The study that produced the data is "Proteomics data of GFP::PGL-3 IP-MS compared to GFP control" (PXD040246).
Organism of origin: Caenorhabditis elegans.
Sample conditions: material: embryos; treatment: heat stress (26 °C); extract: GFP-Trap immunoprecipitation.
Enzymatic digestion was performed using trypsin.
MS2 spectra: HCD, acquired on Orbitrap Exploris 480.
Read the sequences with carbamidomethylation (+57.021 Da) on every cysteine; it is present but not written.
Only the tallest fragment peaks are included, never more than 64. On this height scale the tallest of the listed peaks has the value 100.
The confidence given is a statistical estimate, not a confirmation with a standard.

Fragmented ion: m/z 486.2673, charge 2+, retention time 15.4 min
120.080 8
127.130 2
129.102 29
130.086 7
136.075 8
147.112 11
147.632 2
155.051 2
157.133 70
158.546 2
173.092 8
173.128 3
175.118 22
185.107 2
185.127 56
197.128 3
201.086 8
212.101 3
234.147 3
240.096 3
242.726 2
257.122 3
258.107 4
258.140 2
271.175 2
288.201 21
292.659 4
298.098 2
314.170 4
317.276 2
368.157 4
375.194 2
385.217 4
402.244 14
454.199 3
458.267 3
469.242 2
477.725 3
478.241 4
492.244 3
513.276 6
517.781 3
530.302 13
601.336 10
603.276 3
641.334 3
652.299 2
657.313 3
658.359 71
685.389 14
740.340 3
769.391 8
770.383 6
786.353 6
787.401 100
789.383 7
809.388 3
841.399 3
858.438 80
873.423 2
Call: IAEGAQNLR (99%)
PTMs: none; Calculated mass: 970.5196 Da; Precursor mass error: +0.5 ppm; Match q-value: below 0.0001; Species: Caenorhabditis elegans; Measured neutral mass: 970.520 Da
Interpreted peaks: a(2) at 157.133; AE-CO internal at 173.092; y(1) at 175.118; b(2) at 185.127; AE internal at 201.086; AEG-H2O internal at 240.096; GAQ internal at 257.122; AEG internal at 258.107; y(2)-NH3 at 271.175; y(2) at 288.201; y(5)-NH3++ at 292.659; b(3) at 314.170; y(3)-NH3 at 385.217; y(3) at 402.244; y(4)-NH3 at 513.276; y(4) at 530.302; y(5) at 601.336; y(6)-NH3 at 641.334; y(6) at 658.359; y(7)-H2O at 769.391; y(7) at 787.401; y(8) at 858.438